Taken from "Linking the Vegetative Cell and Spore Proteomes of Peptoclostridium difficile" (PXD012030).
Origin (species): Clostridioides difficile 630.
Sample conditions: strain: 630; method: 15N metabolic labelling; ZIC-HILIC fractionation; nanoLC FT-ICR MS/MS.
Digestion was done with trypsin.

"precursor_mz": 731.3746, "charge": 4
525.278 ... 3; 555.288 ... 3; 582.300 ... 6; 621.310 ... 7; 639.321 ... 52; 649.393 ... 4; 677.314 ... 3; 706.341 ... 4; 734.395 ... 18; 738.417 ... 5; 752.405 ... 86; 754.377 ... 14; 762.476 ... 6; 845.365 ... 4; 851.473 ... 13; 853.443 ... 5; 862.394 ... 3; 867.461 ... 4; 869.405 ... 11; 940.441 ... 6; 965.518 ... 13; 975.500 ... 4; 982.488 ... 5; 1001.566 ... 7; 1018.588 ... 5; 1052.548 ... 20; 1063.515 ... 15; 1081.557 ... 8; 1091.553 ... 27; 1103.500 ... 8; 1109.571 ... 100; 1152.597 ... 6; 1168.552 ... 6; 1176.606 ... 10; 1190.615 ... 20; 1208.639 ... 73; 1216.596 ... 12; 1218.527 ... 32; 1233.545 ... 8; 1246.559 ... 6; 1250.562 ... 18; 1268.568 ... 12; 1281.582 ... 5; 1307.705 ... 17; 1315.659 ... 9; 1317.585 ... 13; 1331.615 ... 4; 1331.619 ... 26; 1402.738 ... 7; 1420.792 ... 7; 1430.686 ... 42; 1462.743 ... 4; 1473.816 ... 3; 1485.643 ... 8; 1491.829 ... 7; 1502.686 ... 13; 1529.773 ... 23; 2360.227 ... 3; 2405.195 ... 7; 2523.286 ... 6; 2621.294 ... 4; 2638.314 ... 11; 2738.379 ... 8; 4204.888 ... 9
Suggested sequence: ANVDYADIDKYYALVVGSNVLGGGPHSK (prob. 0.99)
Mods: none | Chemical formula: C131H200N34O42 | Backbone bonds with an ion: 17 of 27 | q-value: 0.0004 | Species: Clostridioides difficile | Measured neutral mass: 2921.469 Da | Order not fixed by the main ion series: A1-V3, A6-I8, D9-Y11, G24-K28
What each peak is:
1109.57 y12
752.41 y8
1208.64 y13
639.32 y7
1091.55 y12-H2O
1052.55 y11
734.40 y8-H2O
1250.56 b11-H2O
1307.71 y14
851.47 y9
965.52 y10
1502.69 b13
1268.57 b11
2638.31 y25
1485.64 b13-NH3
621.31 y7-H2O
1491.83 y16
1420.79 y15
582.30 y6
2523.29 y24
845.37 b8-NH3
2621.29 y25-NH3
862.39 b8
2360.23 y23
555.29 y12 2+
525.28 y5
1473.82 y16-H2O